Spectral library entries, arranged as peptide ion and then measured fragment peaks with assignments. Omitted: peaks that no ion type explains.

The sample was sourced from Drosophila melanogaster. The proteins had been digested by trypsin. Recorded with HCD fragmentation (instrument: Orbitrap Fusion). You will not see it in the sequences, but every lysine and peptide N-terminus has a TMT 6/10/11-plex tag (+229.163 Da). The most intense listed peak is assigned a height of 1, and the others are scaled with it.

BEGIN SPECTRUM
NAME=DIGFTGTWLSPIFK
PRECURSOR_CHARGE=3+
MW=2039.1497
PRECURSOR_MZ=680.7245
120.081: 0.04 = imm. F
157.098: 0.05 = internal SP-28
159.092: 0.87 = imm. W
167.082: 0.01 = internal SP-18
183.150: 0.28 = internal PI-28
185.093: 0.06 = internal SP
201.124: 0.03 = internal LS
211.145: 0.10 = internal PI
230.171: 0.22 = tag ion
260.140: 0.03 = internal TW-28
270.124: 0.01 = internal TW-18
272.176: 0.04 = internal WL-28
280.166: 0.02 = internal LSP-18
288.135: 0.03 = internal TW
298.177: 0.03 = internal LSP
300.171: 0.02 = internal WL
345.198: 0.17 = b1
358.214: 0.01 = internal PIF
367.245: 0.09 = y4(2+)
376.277: 0.39 = y1
387.204: 0.02 = internal WLS
410.761: 0.01 = y5(2+)
430.288: 0.05 = a2
458.283: 0.12 = b2
515.305: 0.21 = b3
523.346: 1.00 = y2
634.379: 0.10 = a4
636.431: 0.24 = y3
662.374: 0.28 = b4
733.484: 0.65 = y4
735.430: 0.02 = a5
745.411: 0.03 = b5-18
763.423: 0.15 = b5
802.434: 0.03 = b6-18
802.505: 0.01 = y5-18
820.447: 0.19 = b6
820.516: 0.28 = y5
893.498: 0.10 = a7
903.482: 0.28 = b7-18
921.493: 0.35 = b7
933.602: 0.04 = y6
1079.578: 0.05 = a8
1080.581: 0.05 = a8 13C
1089.562: 0.03 = b8-18
1090.565: 0.03 = b8-18 13C
1107.573: 0.06 = b8
1108.576: 0.06 = b8 13C
1220.659: 0.01 = b9
1221.661: 0.02 = b9 13C
END SPECTRUM
Est. probability: 99%

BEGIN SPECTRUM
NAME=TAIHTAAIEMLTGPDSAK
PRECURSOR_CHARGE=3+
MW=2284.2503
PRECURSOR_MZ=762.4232
155.082: 0.01 = internal GP
157.134: 0.02 = internal AI-28
173.092: 0.01 = internal TA
185.092: 0.02 = internal PD-28
185.129: 0.01 = internal AI
213.087: 0.04 = internal PD
215.139: 0.01 = internal LT
230.170: 0.18 = tag ion
233.095: 0.01 = internal EM-28
243.134: 0.03 = internal IE
244.129: 0.02 = internal TAA
261.090: 0.01 = internal EM
270.108: 0.02 = internal GPD
300.119: 0.01 = internal PDS
314.171: 0.01 = internal AIE
326.703: 0.19 = b4(2+)
331.218: 0.02 = b1
364.711: 0.02 = y5-18(2+)
368.221: 0.22 = b5-18(2+)
373.716: 0.05 = y5(2+)
374.175: 0.01 = internal IEM
374.260: 0.01 = a2
376.276: 0.27 = y1
377.226: 0.30 = b5(2+)
381.188: 0.01 = internal HTAA
402.229: 0.01 = y6(2+)
402.255: 0.10 = b2
403.740: 0.32 = b6-18(2+)
412.745: 0.46 = b6(2+)
439.259: 0.11 = b7-18(2+)
447.314: 0.14 = y2
448.264: 1.00 = b7(2+)
487.345: 0.03 = a3
495.801: 0.02 = b8-18(2+)
504.806: 0.18 = b8(2+)
515.340: 0.25 = b3
534.346: 0.37 = y3
560.323: 0.04 = b9-18(2+)
569.328: 0.47 = b9(2+)
624.404: 0.02 = a4
631.362: 0.01 = y4-18
634.849: 0.05 = b10(2+)
635.350: 0.06 = b10(2+) 13C
649.373: 0.09 = y4
652.399: 0.11 = b4
735.437: 0.01 = b5-18
746.427: 0.25 = y5
753.447: 0.05 = b5
785.437: 0.01 = y6-18
803.448: 0.29 = y6
806.475: 0.02 = b6-18
824.485: 0.06 = b6
886.486: 0.02 = y7-18
895.522: 0.08 = b7
904.496: 0.18 = y7
1008.607: 0.03 = b8
1017.581: 0.04 = y8
1137.649: 0.03 = b9
1148.622: 0.02 = y9
END SPECTRUM
Est. probability: 99%